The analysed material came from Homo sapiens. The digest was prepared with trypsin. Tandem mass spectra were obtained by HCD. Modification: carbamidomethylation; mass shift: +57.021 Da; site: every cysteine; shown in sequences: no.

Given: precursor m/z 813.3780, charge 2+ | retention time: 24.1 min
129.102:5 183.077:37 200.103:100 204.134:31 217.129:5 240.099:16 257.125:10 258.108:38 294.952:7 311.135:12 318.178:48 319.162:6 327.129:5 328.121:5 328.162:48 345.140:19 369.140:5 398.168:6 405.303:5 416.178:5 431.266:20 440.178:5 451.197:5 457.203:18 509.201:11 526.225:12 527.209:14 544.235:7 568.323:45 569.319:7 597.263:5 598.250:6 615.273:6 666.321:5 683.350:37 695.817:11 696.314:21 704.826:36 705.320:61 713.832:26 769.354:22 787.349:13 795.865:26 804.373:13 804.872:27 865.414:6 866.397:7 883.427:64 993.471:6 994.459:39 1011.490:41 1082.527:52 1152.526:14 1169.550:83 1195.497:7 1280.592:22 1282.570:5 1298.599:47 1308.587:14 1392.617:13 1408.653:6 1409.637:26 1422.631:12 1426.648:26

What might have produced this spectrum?
AQQESAQAEN(+0.98)HLNGK [99%]

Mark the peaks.
204.134 y2, 318.178 y3, 431.266 y4, 568.323 y5, 683.350 y6, 883.427 y8, 1011.490 y9, 1082.527 y10, 1169.550 y11, 1298.599 y12, 1426.648 y13, 713.832 y13^2+, 200.103 b2, 328.162 b3, 457.203 b4, 544.235 b5, 615.273 b6, 1195.497 b11, 598.250 b11^2+, 1308.587 b12, 1422.631 b13, 129.102 y1-H2O, 666.321 y6-NH3, 865.414 y8-H2O, 866.397 y8-NH3, 993.471 y9-H2O, 994.459 y9-NH3, 1152.526 y11-NH3, 1280.592 y12-H2O, 1408.653 y13-H2O, 1409.637 y13-NH3, 704.826 y13-H2O^2+, 705.320 y13-NH3^2+, 769.354 y14-NH3^2+, 183.077 b2-NH3, 311.135 b3-NH3, 440.178 b4-NH3, 526.225 b5-H2O, 527.209 b5-NH3, 597.263 b6-H2O, 804.373 precursor-H2O^2+, 804.872 precursor-NH3^2+, 240.099 internal QE-H2O, 257.125 internal QQ, 258.108 internal QE, 327.129 internal QES-H2O, 345.140 internal QES, 416.178 internal QESA

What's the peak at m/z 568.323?
What appears at m/z 568.323 is y5, namely the last 5 residues (HLNGK), charge 1+.

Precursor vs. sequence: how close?
Since the calculated m/z is 813.3793, the error works out to -1.6 ppm.

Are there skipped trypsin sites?
It has none.